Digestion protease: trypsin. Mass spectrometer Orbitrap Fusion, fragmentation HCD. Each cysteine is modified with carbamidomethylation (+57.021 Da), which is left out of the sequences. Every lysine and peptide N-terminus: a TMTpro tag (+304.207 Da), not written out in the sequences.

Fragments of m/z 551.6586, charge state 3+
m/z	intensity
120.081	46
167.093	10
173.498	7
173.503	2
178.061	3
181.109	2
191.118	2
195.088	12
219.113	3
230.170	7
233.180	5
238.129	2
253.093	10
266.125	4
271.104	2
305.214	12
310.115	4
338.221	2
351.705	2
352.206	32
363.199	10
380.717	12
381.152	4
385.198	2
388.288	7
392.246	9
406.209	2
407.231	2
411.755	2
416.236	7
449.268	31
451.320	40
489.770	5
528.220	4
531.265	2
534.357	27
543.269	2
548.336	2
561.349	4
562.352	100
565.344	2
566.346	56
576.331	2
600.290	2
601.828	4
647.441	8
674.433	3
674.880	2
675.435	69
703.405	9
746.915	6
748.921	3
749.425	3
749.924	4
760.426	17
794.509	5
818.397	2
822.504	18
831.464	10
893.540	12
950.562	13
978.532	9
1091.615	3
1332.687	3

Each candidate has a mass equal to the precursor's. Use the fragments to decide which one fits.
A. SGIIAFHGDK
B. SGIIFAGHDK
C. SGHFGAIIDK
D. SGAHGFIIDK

SGIIFAGHDK, listed as B.

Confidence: 99%
Assignments: 120.081 [imm F] | 167.093 [internal-GH-CO] | 191.118 [internal-FA-CO] | 195.088 [internal-GH] | 219.113 [internal-FA] | 253.093 [internal-HD] | 266.125 [internal-AGH] | 305.214 [tag ion] | 310.115 [internal-GHD] | 352.206 [y3²⁺] | 380.717 [y4²⁺] | 381.152 [internal-AGHD] | 392.246 [b1] | 407.231 [y5-H2O²⁺] | 416.236 [y5²⁺] | 449.268 [b2] | 451.320 [y1] | 489.770 [y6²⁺] | 534.357 [a3] | 548.336 [y2-H2O] | 562.352 [b3] | 566.346 [y2] | 601.828 [b9²⁺] | 647.441 [a4] | 675.435 [b4] | 703.405 [y3] | 760.426 [y4] | 794.509 [a5] | 822.504 [b5] | 831.464 [y5] | 893.540 [b6] | 950.562 [b7] | 978.532 [y6] | 1091.615 [y7]